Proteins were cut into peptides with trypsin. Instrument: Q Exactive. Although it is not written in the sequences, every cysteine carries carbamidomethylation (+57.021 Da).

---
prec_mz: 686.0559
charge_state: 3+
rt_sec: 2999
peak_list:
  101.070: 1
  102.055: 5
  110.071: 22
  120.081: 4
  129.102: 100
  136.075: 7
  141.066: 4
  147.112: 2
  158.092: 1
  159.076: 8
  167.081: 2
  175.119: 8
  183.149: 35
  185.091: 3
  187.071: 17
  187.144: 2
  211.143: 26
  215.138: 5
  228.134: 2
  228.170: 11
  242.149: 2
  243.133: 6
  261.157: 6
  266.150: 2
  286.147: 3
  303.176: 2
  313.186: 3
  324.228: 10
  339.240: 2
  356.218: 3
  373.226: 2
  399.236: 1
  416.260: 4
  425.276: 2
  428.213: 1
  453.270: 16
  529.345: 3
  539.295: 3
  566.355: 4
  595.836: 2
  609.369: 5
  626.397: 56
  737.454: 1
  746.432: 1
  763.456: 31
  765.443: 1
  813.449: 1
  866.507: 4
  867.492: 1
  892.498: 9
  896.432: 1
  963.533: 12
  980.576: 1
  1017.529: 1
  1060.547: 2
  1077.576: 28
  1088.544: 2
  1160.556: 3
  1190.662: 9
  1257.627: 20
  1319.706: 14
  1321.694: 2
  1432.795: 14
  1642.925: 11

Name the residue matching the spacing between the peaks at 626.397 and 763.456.
It works out to 137.059, which fits histidine (H) (residue mass 137.059).

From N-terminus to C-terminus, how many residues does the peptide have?
18 residues long.

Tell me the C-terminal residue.
It is arginine (R).

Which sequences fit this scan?
GEVKPILEINAEHPILQR
Conf.: confident, 99%
Alternatives: none in contention

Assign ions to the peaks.
y5 = 626.397 | int. PI-CO = 183.149 | y6 = 763.456 | y9 = 1077.576 | int. PI = 211.143 | immonium H = 110.071 | b2 = 187.071 | int. PILE = 453.270 | y12 = 1432.795 | y11 = 1319.706 | y8 = 963.533 | int. VK = 228.170 | y14 = 1642.925 | int. PIL = 324.228 | y7 = 892.498 | y10 = 1190.662 | y1 = 175.119 | a2 = 159.076 | int. LE = 243.133 | immonium E = 102.055 | int. LE-CO = 215.138 | y5-NH3 = 609.369 | y3 = 416.260 | int. PILEI = 566.355 | int. ILE = 356.218 | y4 = 529.345 | y2-NH3 = 286.147 | y9²⁺ = 539.295 | y2 = 303.176 | y9-NH3 = 1060.547 | int. LQ = 242.149 | int. KPI = 339.240 | y10²⁺ = 595.836 | int. IN = 228.134 | immonium Q = 101.070 | b7 = 737.454 | y6-NH3 = 746.432 | y3-NH3 = 399.236 | y1-NH3 = 158.092 | y14-NH3²⁺ = 813.449 | int. EINA = 428.213

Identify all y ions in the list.
y1, y2, y3, y4, y5, y6, y7, y8, y9, y10, y11, y12 and y14.

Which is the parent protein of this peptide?
Chaperone protein HtpG (htpG, A0AA87NRT2, Treponema medium), residues 575 to 592.